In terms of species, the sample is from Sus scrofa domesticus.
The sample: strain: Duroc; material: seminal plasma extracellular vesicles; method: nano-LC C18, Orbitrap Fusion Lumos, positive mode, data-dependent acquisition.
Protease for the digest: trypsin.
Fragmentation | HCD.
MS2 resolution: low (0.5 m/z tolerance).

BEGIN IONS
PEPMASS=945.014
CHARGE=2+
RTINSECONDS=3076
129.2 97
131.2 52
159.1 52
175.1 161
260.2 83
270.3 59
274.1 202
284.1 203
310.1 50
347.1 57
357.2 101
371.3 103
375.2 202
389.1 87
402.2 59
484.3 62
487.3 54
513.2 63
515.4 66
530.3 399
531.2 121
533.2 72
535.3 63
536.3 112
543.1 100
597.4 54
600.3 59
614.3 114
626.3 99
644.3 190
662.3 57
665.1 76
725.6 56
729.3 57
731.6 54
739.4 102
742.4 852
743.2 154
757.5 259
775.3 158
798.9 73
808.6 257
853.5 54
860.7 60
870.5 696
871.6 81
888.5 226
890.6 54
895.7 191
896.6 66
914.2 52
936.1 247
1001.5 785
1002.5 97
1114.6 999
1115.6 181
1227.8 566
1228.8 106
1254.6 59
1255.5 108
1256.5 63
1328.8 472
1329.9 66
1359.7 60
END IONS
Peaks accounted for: 175.1 y1 +R, 402.2 y3 +KV, 530.3 y4 +Q, 742.4 y6 +PD, 870.5 y7 +K, 1001.5 y8 +M, 1114.6 y9 +L, 1227.8 y10 +I, 1328.8 y11 +T, 665.1 y11^2, 375.2 b3 +LC[+57.0215]T, 662.3 b5 +WT, 775.3 b6 +I, 1359.7 b11, 513.2 y4-NH3, 853.5 y7-NH3, 357.2 b3-H2O, 543.1 b4-H2O, 644.3 b5-H2O, 347.1 a3, 533.2 a4, 274.1 b2 or y2, 808.6 y13^2 or b13^2, 888.5 b7 or y14^2, 936.1 prec-H2O^2, 159.1 imm(W), 531.2 y4 13C, 743.2 y6 13C, 871.6 y7 13C, 1002.5 y8 13C, 1115.6 y9 13C, 1228.8 y10 13C, 1329.9 y11 13C
Proposed peptides:
  LC[+57.0215]TWTILMKPDQKVR [very high, 99%]
Modifications: carbamidomethylation on C2; Molecular formula: C84H141N23O22S2; Monoisotopic mass: 1888.0063 Da; Intensity explained: 75%; Bonds covered: 10 of 14; Measured neutral mass: 1888.013 Da; Peptide ends: one end was not made by the enzyme